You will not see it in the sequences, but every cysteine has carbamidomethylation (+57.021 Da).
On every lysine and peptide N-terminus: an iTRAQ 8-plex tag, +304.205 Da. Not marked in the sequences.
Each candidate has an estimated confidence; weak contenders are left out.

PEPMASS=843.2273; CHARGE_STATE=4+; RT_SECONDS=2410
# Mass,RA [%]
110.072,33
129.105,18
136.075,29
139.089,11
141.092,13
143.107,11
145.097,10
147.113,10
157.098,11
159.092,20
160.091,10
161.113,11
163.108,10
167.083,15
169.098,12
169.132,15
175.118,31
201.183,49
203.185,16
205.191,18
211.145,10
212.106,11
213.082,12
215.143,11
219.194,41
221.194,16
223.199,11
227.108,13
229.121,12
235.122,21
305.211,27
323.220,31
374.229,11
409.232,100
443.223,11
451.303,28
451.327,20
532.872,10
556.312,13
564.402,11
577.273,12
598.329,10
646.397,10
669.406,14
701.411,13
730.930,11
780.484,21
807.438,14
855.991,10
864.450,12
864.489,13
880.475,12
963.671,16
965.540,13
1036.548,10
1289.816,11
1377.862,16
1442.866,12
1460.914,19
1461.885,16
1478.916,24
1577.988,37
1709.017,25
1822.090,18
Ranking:
- KLITPESTVMLLEAQAATGGIIDPHR | 90%
Modifications: only the fixed ones | Theoretical neutral mass: 3368.8951 Da | Matched intensity: 36% | Bond coverage: 11 of 25 | From protein: SH3 domain-containing protein (DSP, A0ABI7XPD1) | Protein positions: 2047-2072 | Organism: Felis catus
Peak identities: 175.118 is y1, 409.232 is y3, 807.438 is y7, 1036.548 is y10, 963.671 is b3, 532.872 is b4++, 1377.862 is b7, 1478.916 is b8, 1577.988 is b9, 1709.017 is b10, 1822.090 is b11, 1460.914 is b8-H2O, 1461.885 is b8-NH3, 780.484 is b9-H2O++, 110.072 is immonium H, 305.211 is intact tag

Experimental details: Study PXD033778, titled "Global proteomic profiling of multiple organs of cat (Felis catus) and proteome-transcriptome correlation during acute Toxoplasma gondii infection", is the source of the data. Biological source: Felis catus. The sample: time: 7 days post-infection. The proteins had been digested by trypsin. Source instrument: TripleTOF 5600.